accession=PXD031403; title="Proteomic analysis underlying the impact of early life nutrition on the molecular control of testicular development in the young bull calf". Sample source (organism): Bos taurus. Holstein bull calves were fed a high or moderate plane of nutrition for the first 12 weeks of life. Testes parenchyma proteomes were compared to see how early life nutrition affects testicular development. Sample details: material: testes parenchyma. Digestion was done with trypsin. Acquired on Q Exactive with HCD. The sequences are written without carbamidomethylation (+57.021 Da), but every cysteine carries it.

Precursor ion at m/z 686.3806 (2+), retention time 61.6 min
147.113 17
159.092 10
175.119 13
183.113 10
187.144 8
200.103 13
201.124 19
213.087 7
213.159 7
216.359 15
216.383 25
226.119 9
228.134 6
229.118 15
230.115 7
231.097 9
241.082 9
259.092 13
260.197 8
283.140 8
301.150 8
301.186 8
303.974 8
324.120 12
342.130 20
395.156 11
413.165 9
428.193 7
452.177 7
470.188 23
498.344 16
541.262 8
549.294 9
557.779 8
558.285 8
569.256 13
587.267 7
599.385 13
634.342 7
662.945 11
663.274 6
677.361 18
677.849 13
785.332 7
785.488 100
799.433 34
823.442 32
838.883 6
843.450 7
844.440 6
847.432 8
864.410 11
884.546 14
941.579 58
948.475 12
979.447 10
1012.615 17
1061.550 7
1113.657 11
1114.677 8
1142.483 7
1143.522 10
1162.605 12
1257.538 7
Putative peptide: EETAGVVSTPLIR
Probability correct: 0.99
Not ruled out: none close
Elemental formula: C59H102N16O21
Calculated mass: 1370.7405 Da
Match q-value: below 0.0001
Observed mass: 1370.747 Da
Fragment matches:
y1: 175.119
y4: 498.344
y5: 599.385
y7: 785.488
y8: 884.546
y9: 941.579
y10: 1012.615
y11: 1113.657
b2: 259.092
b6: 587.267
b2-18: 241.082
b3-18: 342.130
b4-18: 413.165
b5-18: 470.188
b6-18: 569.256
a2: 231.097
internal AGV: 228.134
internal TAG: 230.115